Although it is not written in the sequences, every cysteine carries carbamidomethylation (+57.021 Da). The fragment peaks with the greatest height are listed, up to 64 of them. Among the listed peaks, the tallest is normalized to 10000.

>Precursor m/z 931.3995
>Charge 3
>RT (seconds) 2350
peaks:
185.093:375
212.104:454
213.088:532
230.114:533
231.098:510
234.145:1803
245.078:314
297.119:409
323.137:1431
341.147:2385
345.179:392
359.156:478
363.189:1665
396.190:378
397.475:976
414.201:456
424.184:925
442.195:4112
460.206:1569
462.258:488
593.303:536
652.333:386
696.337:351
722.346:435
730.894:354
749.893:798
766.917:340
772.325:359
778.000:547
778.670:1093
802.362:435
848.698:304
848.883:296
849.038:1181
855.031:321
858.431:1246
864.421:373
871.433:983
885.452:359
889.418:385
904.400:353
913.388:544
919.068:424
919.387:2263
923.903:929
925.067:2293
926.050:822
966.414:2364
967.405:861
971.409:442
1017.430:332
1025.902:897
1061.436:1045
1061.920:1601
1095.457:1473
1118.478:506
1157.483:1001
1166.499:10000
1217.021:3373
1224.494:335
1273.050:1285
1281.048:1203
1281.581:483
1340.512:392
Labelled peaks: 234.145: y2, 363.189: y3, 462.258: y4, 593.303: y5, 722.346: y6, 966.414: y8, 1095.457: y9, 1224.494: y10, 1025.902: y17++, 1061.436: y18++, 1166.499: y20++, 1217.021: y21++, 1281.048: y22++, 231.098: b2, 359.156: b3, 460.206: b4, 848.883: b15++, 913.388: b16++, 345.179: y3-H2O, 1157.483: y20-H2O++, 213.088: b2-H2O, 341.147: b3-H2O, 442.195: b4-H2O, 652.333: b6-H2O, 904.400: b16-H2O++, 925.067: prec-H2O+++, 212.104: int TQ-H2O, 230.114: int TQ, 245.078: int ED
Rank 1: ETQTPLATHQSEEDEEDEEMVESK as its M+1 isotope (90%)
PTMs: none | Theoretical neutral mass: 2790.1662 Da | Explained intensity: 63% | Cleavages seen: 13 of 23 | Protein: Cytoplasmic dynein 1 intermediate chain 1 (DYNC1I1, O14576) | Position in protein: 169-192 | Neutral mass: 2791.177 Da (M+1 peak) | Stretches of unproven order: E1-T2, P5-L6, T8-D14, D17-E18, S23-K24

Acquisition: The sample was sourced from Homo sapiens. The proteins were cleaved with trypsin. These are HCD spectra.